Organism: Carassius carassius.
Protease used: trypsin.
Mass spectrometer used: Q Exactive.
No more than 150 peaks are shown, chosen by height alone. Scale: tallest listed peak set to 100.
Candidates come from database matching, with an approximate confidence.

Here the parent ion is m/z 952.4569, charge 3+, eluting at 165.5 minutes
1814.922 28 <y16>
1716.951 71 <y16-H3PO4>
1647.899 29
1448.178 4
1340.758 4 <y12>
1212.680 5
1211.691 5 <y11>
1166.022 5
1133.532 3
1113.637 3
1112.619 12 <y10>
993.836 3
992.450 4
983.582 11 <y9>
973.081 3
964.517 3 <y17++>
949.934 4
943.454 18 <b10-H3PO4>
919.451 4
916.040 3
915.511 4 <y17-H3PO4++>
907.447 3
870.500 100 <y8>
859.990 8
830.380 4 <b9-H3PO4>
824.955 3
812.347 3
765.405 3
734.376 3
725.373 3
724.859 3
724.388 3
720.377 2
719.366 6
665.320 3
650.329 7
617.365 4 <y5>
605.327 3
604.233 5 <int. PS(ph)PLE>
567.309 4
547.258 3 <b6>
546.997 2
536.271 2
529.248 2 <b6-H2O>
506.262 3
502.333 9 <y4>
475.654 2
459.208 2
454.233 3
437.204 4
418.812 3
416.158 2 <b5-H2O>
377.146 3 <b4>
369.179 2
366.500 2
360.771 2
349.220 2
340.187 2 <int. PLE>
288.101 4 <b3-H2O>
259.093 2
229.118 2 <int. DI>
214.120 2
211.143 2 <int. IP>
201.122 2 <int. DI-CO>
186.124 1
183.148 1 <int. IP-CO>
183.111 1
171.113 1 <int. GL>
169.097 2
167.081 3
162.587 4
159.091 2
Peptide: SSMAGLS(ph)VDIPS(ph)PLEVELPGVDVQKK (moderate); or S(ph)SMAGLSVDIPS(ph)PLEVELPGVDVQKK (very low)
The site of the modification is ambiguous.
From protein: Caskin-1 (LOC113044552, A0A6P6JL15)
Protein positions: 1352-1377
Neutral mass: 2854.349 Da